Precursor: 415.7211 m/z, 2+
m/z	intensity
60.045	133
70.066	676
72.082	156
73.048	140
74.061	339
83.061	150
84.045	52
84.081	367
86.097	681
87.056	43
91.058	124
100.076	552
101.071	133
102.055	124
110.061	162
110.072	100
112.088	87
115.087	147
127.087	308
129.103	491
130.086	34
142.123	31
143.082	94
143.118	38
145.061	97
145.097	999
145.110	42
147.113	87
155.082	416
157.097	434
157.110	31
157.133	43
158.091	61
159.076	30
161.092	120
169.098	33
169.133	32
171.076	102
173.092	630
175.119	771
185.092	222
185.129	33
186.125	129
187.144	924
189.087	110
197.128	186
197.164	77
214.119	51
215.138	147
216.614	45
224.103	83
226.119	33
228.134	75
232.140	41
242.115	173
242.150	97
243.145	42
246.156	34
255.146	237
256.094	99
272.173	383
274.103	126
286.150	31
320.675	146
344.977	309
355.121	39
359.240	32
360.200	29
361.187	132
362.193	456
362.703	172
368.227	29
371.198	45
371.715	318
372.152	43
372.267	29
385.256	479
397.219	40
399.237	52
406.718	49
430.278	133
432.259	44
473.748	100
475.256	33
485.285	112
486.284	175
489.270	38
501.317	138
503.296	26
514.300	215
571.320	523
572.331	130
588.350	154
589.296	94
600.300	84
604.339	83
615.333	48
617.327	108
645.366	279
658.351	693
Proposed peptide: ATSGELPR, almost certain
Modifications: none
Chemical formula: C34H59N11O13
Calculated monoisotopic mass: 829.4294 Da
Precursor mass error: -2.1 ppm
Share of listed intensity explained: 45%
Bonds covered: 6 of 7
Taxon: Frankia alni
Measured neutral mass: 829.428 Da
Order not fixed by the main ion series: A1-T2
Interpreted peaks:
mz,ion
60.045,imm S
70.066,imm P
74.061,imm T
84.045,imm E-H2O
86.097,imm L/I
102.055,imm E
112.088,imm R-NH3
145.097,a2
155.082,b2-H2O
157.110,y1-H2O
158.091,y1-NH3
173.092,b2
175.119,y1
242.115,b3-H2O
255.146,y2-NH3
256.094,SGE-H2O internal
272.173,y2
274.103,SGE internal
320.675,y6-H2O 2+
368.227,y3-NH3
371.198,y7-H2O 2+
385.256,y3
406.718,parent-H2O 2+
514.300,y4
571.320,y5
658.351,y6

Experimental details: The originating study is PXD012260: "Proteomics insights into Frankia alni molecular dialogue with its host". This sample is of Frankia alni ACN14a origin. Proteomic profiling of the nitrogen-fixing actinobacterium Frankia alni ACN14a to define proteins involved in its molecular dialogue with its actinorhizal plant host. Sample conditions: strain: ACN14a. Enzymatic digestion was performed using trypsin. Data were collected on Q Exactive.